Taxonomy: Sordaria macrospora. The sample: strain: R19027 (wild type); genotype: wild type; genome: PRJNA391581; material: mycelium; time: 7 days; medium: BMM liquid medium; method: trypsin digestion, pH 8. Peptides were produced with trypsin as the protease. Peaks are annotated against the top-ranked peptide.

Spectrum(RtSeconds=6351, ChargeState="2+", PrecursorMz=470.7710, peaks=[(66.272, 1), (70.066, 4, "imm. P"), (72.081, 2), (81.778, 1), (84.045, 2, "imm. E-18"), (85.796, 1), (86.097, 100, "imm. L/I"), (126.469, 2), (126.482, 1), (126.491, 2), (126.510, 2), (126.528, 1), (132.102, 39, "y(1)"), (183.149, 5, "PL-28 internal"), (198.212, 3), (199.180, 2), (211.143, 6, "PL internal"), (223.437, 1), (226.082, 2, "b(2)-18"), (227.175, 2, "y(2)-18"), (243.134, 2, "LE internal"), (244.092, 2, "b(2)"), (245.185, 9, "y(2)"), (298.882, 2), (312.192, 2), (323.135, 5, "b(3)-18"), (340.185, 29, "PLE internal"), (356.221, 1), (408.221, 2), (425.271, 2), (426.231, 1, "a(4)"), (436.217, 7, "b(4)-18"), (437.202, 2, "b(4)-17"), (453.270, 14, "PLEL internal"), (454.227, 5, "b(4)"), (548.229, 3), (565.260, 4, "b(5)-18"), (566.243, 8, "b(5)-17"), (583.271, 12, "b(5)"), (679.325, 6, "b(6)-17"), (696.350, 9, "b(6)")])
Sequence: ENPLELLL
Posterior probability: 0.99
Other contenders: -
Modified residues: none; Formula: C43H73N9O14; Calculated mass: 939.5277 Da; Mass error: -0.3 ppm; Bonds covered: 5 of 7; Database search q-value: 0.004; Source protein: Acetyltransferase component of pyruvate dehydrogenase complex (SMACR_09047, A0A8S8ZK53); Protein positions: 453-460; Protein's organism: Sordaria macrospora; Precursor neutral mass: 939.527 Da; Peptide ends: one end was not made by the enzyme